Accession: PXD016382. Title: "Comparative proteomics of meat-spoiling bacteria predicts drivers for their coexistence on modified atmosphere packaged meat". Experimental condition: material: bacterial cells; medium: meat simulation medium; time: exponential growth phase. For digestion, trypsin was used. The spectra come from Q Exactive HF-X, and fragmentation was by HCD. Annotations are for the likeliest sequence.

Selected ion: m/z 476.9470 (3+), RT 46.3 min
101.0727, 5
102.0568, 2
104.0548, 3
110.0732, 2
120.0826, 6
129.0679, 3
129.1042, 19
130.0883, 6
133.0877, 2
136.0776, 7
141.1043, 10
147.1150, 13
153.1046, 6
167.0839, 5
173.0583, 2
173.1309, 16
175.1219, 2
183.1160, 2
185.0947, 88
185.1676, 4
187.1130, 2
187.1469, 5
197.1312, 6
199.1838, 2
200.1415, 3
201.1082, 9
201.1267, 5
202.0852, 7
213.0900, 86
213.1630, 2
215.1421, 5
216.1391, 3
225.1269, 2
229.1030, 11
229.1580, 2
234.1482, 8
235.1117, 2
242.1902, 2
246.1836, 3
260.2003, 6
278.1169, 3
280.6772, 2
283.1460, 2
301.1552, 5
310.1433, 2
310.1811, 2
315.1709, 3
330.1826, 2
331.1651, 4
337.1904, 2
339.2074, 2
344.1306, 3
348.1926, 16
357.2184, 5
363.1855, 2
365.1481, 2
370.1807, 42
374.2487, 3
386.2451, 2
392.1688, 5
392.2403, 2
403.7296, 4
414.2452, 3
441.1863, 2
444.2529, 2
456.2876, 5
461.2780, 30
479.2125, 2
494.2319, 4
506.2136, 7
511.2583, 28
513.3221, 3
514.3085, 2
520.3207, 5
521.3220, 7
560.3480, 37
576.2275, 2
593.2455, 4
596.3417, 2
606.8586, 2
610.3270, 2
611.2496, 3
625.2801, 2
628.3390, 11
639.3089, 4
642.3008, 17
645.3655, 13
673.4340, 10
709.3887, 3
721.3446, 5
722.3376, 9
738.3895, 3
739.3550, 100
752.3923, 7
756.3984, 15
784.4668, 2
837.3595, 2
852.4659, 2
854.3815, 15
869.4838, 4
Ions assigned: 147.1150 = y1, 260.2003 = y2, 374.2487 = y3, 461.2780 = y4, 560.3480 = y5, 280.6772 = y5(2+), 673.4340 = y6, 242.1902 = b2, 357.2184 = b3, 456.2876 = b4, 628.3390 = b6, 756.3984 = b7, 869.4838 = b8, 129.1042 = y1-18, 130.0883 = y1-17, 444.2529 = y4-17, 784.4668 = y7-17, 339.2074 = b3-18, 610.3270 = b6-18, 738.3895 = b7-18, 852.4659 = b8-17, 283.1460 = VSN-18 internal, 301.1552 = VSN internal, 315.1709 = SNL internal, 101.0727 = imm(Q)
First choice: KLDVGDQLVSNLK [very high, 99%]
Modifications: none
Chemical formula: C62H109N17O21
Calculated monoisotopic mass: 1427.7984 Da
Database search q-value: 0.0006
Neutral mass: 1427.819 Da
Residues whose order the peaks leave open: K1-L2, G5-D6